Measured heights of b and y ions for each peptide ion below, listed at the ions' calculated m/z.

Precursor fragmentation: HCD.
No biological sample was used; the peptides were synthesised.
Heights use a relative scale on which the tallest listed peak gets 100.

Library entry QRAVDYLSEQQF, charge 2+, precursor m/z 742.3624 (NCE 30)
166.086: 21 "y1"
285.167: 7 "b2"
294.145: 33 "y2"
367.185: 5 "b6++"
422.203: 8 "y3"
467.243: 9 "b8++"
531.764: 8 "b9++"
570.299: 49 "b5"
595.794: 8 "b10++"
659.823: 13 "b11++"
733.363: 52 "b6"
846.447: 100 "b7"
933.479: 43 "b8"
1062.521: 82 "b9"
1190.580: 62 "b10"

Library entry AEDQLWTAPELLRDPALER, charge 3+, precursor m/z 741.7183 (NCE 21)
201.087: 11 "b2"
316.114: 5 "b3"
444.173: 12 "b4"
557.257: 25 "b5"
585.336: 6 "y5"
654.867: 19 "y11++"
690.386: 25 "y12++"
740.910: 75 "y13++"
743.336: 11 "b6"
833.949: 100 "y14++"
844.384: 3 "b7"
890.491: 24 "y15++"
915.421: 2 "b8"
954.521: 4 "y16++"
1012.034: 12 "y17++"

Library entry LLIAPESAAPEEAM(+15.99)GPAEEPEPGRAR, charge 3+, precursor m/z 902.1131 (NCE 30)
175.119: 4 "y1"
227.175: 79 "b2"
278.669: 3 "y5++"
340.259: 39 "b3"
391.717: 3 "y7++"
411.297: 13 "b4"
556.331: 11 "y5"
742.352: 4 "y14++"
782.427: 10 "y7"
806.873: 3 "y15++"
911.469: 4 "y8"
919.921: 39 "y17++"
955.439: 15 "y18++"
990.958: 9 "y19++"
1034.474: 20 "y20++"
1098.995: 10 "y21++"
1147.521: 100 "y22++"
1183.040: 28 "y23++"
1208.602: 7 "y11"
1239.582: 13 "y24++"

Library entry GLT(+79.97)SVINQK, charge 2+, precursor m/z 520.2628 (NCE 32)
147.113: 21 "y1"
171.113: 33 "b2"
275.171: 21 "y2"
301.187: 5 "y5++"
344.703: 4 "y6++"
352.127: 15 "b3"
389.214: 66 "y3"
439.159: 2 "b4"
502.298: 100 "y4"
601.367: 60 "y5"
688.399: 73 "y6"
869.413: 6 "y7"

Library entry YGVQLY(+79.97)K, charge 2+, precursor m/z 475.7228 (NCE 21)
147.113: 53 "y1"
221.092: 72 "b2"
316.146: 3 "y4++"
320.160: 40 "b3"
365.680: 54 "y5++"
390.142: 32 "y2"
394.191: 5 "y6++"
448.219: 20 "b4"
503.227: 71 "y3"
561.303: 6 "b5"
631.285: 80 "y4"
730.354: 49 "y5"
787.375: 100 "y6"
804.333: 10 "b6"

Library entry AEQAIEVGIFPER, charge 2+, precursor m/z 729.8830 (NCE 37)
175.119: 38 "y1"
201.087: 39 "b2"
304.162: 2 "y2"
329.146: 77 "b3"
400.183: 52 "b4"
401.214: 47 "y3"
513.267: 6 "b5"
548.283: 44 "y4"
642.309: 4 "b6"
661.367: 15 "y5"
718.388: 100 "y6"
798.399: 2 "b8"
817.457: 69 "y7"
946.499: 99 "y8"
1059.583: 54 "y9"
1130.620: 41 "y10"
1258.679: 6 "y11"

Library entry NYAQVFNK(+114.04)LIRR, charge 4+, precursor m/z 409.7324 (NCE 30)
175.119: 12 "y1"
278.114: 14 "b2"
279.198: 6 "y4++"
349.151: 9 "b3"
354.217: 6 "y7+++"
387.240: 2 "y8+++"
400.267: 18 "y5++"
429.926: 2 "y9+++"
457.288: 75 "y6++"
477.209: 6 "b4"
530.822: 100 "y7++"
576.278: 3 "b5"
580.357: 68 "y8++"
644.386: 27 "y9++"
679.904: 14 "y10++"

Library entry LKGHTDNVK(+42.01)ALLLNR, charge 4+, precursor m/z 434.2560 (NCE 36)
175.119: 40 "y1"
242.186: 2 "b2"
289.162: 22 "y2"
383.696: 15 "b7++"
402.246: 95 "y3"
433.230: 28 "b8++"
436.267: 5 "b4"
515.330: 100 "y4"
518.283: 17 "b9++"
537.314: 2 "b5"
553.801: 4 "b10++"
628.414: 27 "y5"
652.341: 6 "b6"
699.451: 21 "y6"
766.384: 20 "b7"
865.453: 21 "b8"
1035.558: 5 "b9"
1106.595: 5 "b10"

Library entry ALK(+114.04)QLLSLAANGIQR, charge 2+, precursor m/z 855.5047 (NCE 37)
175.119: 22 "y1"
303.178: 4 "y2"
427.266: 46 "b3"
473.283: 11 "y4"
555.325: 6 "b4"
587.326: 11 "y5"
658.363: 30 "y6"
729.400: 43 "y7"
842.484: 33 "y8"
929.516: 100 "y9"
1042.600: 83 "y10"
1155.684: 73 "y11"
1283.743: 52 "y12"

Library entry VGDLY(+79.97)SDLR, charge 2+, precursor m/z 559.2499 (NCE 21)
157.097: 19 "b2"
175.119: 11 "y1"
272.124: 52 "b3"
288.203: 86 "y2"
385.208: 25 "b4"
403.230: 6 "y3"
423.691: 17 "y6++"
481.205: 88 "y7++"
490.262: 38 "y4"
509.716: 47 "y8++"
628.238: 22 "b5"
715.270: 2 "b6"
733.292: 100 "y5"
830.297: 67 "b7"
846.376: 38 "y6"
943.381: 6 "b8"
961.403: 35 "y7"
1018.424: 73 "y8"

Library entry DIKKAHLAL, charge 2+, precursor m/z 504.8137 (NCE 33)
132.102: 27 "y1"
203.139: 58 "y2"
229.118: 30 "b2"
316.223: 6 "y3"
347.206: 16 "b6++"
390.758: 73 "y7++"
403.748: 83 "b7++"
439.266: 89 "b8++"
447.300: 62 "y8++"
453.282: 24 "y4"
485.308: 6 "b4"
524.319: 20 "y5"
556.345: 14 "b5"
652.414: 79 "y6"
693.404: 37 "b6"
780.509: 100 "y7"
806.488: 23 "b7"
877.525: 6 "b8"

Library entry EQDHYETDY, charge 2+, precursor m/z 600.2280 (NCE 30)
182.081: 100 "y1"
258.108: 5 "b2"
297.108: 44 "y2"
398.156: 5 "y3"
509.691: 3 "b8++"
510.194: 15 "b4"
673.258: 20 "b5"
802.300: 21 "b6"
903.348: 13 "b7"
942.348: 3 "y7"
1018.375: 45 "b8"